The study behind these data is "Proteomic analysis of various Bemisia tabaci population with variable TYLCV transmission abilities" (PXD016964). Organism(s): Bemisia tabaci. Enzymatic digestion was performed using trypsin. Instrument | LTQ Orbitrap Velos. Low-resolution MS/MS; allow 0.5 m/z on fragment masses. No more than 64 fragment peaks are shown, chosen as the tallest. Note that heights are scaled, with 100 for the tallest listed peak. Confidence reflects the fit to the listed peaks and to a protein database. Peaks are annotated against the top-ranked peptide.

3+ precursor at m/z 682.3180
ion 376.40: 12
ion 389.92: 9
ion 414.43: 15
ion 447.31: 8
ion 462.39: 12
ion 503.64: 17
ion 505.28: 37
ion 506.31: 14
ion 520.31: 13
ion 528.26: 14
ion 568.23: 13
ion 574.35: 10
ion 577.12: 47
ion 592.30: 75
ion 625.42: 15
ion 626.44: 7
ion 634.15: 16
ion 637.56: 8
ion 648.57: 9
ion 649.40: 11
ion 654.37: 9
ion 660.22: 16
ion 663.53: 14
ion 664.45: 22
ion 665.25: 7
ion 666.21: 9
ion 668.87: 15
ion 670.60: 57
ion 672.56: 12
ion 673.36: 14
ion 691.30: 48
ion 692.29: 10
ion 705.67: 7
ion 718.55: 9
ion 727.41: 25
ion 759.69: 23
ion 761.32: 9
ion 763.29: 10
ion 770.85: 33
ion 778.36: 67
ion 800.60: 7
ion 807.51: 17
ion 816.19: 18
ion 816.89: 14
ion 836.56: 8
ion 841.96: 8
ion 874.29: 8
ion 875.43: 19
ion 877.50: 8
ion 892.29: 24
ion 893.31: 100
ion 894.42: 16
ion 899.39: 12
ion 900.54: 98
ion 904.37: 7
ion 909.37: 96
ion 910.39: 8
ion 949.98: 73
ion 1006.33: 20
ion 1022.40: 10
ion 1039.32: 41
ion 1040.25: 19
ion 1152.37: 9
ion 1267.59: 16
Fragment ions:
505.28: y4+
592.30: y5+ +S
893.31: y7+ +DW
1006.33: y8+ +L
503.64: y8++
909.37: y15++
528.26: b4+
691.30: b5+ +Y
892.29: b8+ +SGG
1039.32: b9+ +F
520.31: b9++
727.41: b12++ +LDW
770.85: b13++ +S
899.39: b15++ +EQ
949.98: b16++ +T
900.54: y15-H2O++
673.36: b5-H2O+
718.55: b12-H2O++
389.92: y6++ or b6++
577.12: y9++ or b10++
625.42: b11-H2O++ or y11-H2O++
634.15: y11++ or b11++
761.32: b6-NH3+ or y6-NH3+
778.36: y6+ or b6+
1267.59: y11+ or b11+
506.31: y4+ 13C
692.29: b5+ 13C
894.42: y7+ 13C
1040.25: b9+ 13C
Likeliest peptide: NLWNYSGGFLDWSEQTK
Estimated probability: 0.99
Molecular formula: C94H129N23O29; Theoretical neutral mass: 2043.9327 Da; Precursor mass error: -0.2 ppm; Explained intensity: 69%; Bond coverage: 10 of 16; Protein: Rhodanese domain-containing protein (BEMITA_LOCUS11313, A0A9P0F5C5); Residues: 147-163; Species: Bemisia tabaci; Measured neutral mass: 2043.932 Da; Residues the ladder does not order: N1-L2, W3-N4, S6-G8, D11-W12, E14-Q15